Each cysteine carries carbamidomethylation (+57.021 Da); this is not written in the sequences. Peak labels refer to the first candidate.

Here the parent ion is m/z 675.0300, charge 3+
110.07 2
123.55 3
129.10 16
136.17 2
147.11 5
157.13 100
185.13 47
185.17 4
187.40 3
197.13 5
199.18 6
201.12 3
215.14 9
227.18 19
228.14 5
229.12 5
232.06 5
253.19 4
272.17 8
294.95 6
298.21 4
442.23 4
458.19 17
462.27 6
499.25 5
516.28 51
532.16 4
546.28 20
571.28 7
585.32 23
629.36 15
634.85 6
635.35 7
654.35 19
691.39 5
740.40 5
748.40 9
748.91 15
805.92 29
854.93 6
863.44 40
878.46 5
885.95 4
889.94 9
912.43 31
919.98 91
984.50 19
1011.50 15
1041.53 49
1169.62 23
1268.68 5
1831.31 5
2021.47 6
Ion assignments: 129.10 [y1-H2O] | 147.11 [y1] | 157.13 [a2] | 185.13 [b2] | 199.18 [IL-CO internal] | 201.12 [LD-CO internal] | 227.18 [IL internal] | 228.14 [NL internal] | 229.12 [LD internal] | 298.21 [b3] | 442.23 [DNLV internal] | 458.19 [LDDN internal] | 499.25 [y5-NH3] | 516.28 [y5] | 585.32 [y11^2+] | 629.36 [y6] | 634.85 [y12^2+] | 635.35 [y12^2+ isotope] | 691.39 [y13^2+] | 740.40 [y7-H2O] | 748.40 [y14^2+] | 805.92 [y15^2+] | 854.93 [y16-NH3^2+] | 863.44 [y16^2+] | 919.98 [y17^2+] | 984.50 [y9] | 1041.53 [y10] | 1169.62 [y11] | 1268.68 [y12]
First choice: AILDDNLVKGPEELPTGNK [confident]
Modifications: none; Chemical formula: C88H147N23O31; Calculated monoisotopic mass: 2022.0633 Da; Matched intensity: 76%; Backbone bonds with an ion: 12 of 18; Stretches of unproven order: A1-I2, P11-E13, P15-N18

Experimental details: Taxon: Homo sapiens. Fragment ions were generated by HCD.